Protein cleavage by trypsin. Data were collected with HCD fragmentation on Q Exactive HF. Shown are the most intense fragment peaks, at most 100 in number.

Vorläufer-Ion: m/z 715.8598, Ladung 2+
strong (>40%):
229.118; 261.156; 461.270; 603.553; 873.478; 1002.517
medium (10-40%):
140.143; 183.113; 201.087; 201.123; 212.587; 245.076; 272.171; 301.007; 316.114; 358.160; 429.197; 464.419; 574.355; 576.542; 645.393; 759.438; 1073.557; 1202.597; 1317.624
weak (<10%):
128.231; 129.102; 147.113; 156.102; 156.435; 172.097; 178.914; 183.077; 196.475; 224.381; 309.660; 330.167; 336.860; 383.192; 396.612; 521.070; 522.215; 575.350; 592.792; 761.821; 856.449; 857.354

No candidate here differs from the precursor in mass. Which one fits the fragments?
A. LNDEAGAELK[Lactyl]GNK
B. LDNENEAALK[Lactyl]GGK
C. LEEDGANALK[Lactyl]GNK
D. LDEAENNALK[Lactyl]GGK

D.

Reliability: good
Peak annotations: 261.156 (y3+); 229.118 (b2+); 1002.517 (y9+); 873.478 (y8+); 461.270 (y4+); 1073.557 (y10+); 574.355 (y5+); 759.438 (y7+); 645.393 (y6+); 201.123 (a2+); 245.076 (DE internal); 358.160 (b3+); 1202.597 (y11+); 316.114 (DEA internal); 1317.624 (y12+); 429.197 (b4+); 201.087 (EA internal); 129.102 (y1-H2O+); 147.113 (y1+); 183.077 (EA-H2O internal); 330.167 (a3+); 856.449 (y8-NH3+); 592.792 (y11-H2O++)